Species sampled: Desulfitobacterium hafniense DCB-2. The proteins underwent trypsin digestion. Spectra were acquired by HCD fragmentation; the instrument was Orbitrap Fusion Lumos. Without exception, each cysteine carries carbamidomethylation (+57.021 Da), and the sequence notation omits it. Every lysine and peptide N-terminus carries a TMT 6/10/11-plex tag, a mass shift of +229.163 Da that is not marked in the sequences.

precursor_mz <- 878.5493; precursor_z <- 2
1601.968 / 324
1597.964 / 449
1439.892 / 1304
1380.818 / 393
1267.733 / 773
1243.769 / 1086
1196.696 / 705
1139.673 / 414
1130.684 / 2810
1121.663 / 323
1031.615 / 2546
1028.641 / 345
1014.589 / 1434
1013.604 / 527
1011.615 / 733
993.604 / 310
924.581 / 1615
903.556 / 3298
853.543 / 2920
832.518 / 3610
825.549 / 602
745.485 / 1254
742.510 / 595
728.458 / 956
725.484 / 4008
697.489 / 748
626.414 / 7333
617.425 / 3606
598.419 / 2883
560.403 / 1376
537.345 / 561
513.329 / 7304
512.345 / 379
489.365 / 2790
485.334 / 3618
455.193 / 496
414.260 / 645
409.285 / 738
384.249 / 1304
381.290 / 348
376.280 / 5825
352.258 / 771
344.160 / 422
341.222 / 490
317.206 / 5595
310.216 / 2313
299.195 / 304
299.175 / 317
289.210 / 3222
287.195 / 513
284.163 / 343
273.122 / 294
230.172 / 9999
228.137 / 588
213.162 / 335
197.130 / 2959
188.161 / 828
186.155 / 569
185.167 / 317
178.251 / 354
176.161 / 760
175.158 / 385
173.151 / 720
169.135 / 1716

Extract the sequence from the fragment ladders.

The precursor sits at m/z 878.5493 with charge 2+, so the neutral mass is 1755.084 Da.

y series, C-terminal end first, starting from the mass of water plus a proton (19.018):
y1 376.280: +357.262 = K(+229.16)
y2 489.365: +113.085 = L/I
y3 560.403: +71.038 = A
y4 617.425: +57.022 = G
y5 745.485: +128.060 = Q
y6 832.518: +87.033 = S
y7 903.556: +71.038 = A
y8 1031.615: +128.059 = Q
y9 1130.684: +99.069 = V
y10 1243.769: +113.085 = L/I
y12 1439.892: +196.123 = a gap that could be P + V
Mass difference, last y ion to MH+: 316.20 = S with the terminal +229.16

b series (read from the N-terminus; start 1.007, a proton):
b1 317.206: +316.199 = S with the terminal +229.16
b2 414.260: +97.054 = P
b3 513.329: +99.069 = V
b4 626.414: +113.085 = L/I
b5 725.484: +99.070 = V
b6 853.543: +128.059 = Q
b7 924.581: +71.038 = A
b8 1011.615: +87.034 = S
b9 1139.673: +128.058 = Q
b10 1196.696: +57.023 = G
b11 1267.733: +71.037 = A
b12 1380.818: +113.085 = L/I
What is left from the last b ion to MH+ less water: 357.26 = K(+229.16)

Spectrum assigned to SPVIVQASQGAIK (calc. 1755.066 Da). Telling L from I takes more than these masses.

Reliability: 99%
Peak identities:
169.14  internal-PV-CO
185.17  internal-VI-CO
197.13  internal-PV
213.16  internal-VI
228.14  internal-VQ
230.17  whole tag
273.12  internal-SQG
289.21  a1
299.18  internal-VQA
310.22  internal-PVI
317.21  b1
341.22  internal-IVQ
344.16  internal-ASQG
376.28  y1
409.29  internal-PVIV
414.26  b2
485.33  a3
489.37  y2
513.33  b3
537.35  internal-PVIVQ
560.40  y3
598.42  a4
617.43  y4
626.41  b4
697.49  a5
725.48  b5
728.46  y5-NH3
745.49  y5
825.55  a6
832.52  y6
853.54  b6
903.56  y7
924.58  b7
993.60  b8-H2O
1011.62  b8
1013.60  y8-H2O
1014.59  y8-NH3
1031.62  y8
1121.66  b9-H2O
1130.68  y9
1139.67  b9
1196.70  b10
1243.77  y10
1267.73  b11
1380.82  b12
1439.89  y12